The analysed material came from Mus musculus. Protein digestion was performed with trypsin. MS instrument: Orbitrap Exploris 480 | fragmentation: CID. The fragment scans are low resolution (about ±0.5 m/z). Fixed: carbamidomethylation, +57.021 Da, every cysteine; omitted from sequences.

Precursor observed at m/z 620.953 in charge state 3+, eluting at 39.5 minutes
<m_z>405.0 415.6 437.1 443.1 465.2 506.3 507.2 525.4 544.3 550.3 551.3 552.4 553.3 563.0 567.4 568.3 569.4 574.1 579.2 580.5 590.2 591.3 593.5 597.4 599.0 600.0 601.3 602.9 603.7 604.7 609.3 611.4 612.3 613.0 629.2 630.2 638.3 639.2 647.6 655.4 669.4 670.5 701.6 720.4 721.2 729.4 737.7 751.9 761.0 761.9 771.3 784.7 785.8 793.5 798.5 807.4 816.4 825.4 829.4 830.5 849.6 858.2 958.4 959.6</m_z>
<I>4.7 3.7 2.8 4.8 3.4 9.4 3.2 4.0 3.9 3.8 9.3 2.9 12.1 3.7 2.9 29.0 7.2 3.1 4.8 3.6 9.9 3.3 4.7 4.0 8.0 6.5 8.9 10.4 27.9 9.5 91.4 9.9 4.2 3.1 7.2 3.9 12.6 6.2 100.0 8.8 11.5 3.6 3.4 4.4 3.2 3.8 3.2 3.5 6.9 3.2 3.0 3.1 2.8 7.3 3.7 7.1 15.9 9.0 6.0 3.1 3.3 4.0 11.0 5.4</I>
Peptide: VLQNLSTM(+15.99)ECYTEEK
Confidence in the match: 99%
PTMs: oxidation on M8
Backbone bonds with an ion: 7 of 14
Source protein: Kinesin-like protein KIF21B (Kif21b, Q9QXL1)
Residues: 689-703
Precursor neutral mass: 1859.837 Da
Order taken from the database: V1-L5, T12-K15
Peak annotations:
m/z 506.3: y4
m/z 507.2: y4 M+1
m/z 550.3: b5-H2O
m/z 551.3: b5-NH3
m/z 552.4: b5-NH3 M+1
m/z 553.3: y8++
m/z 568.3: b5
m/z 569.4: b5 M+1
m/z 603.7: y9++
m/z 638.3: y10-H2O++ or b6-NH3
m/z 647.6: y10++
m/z 655.4: b6
m/z 669.4: y5
m/z 670.5: y5 M+1
m/z 829.4: y6
m/z 830.5: y6 M+1
m/z 958.4: y7
m/z 959.6: y7 M+1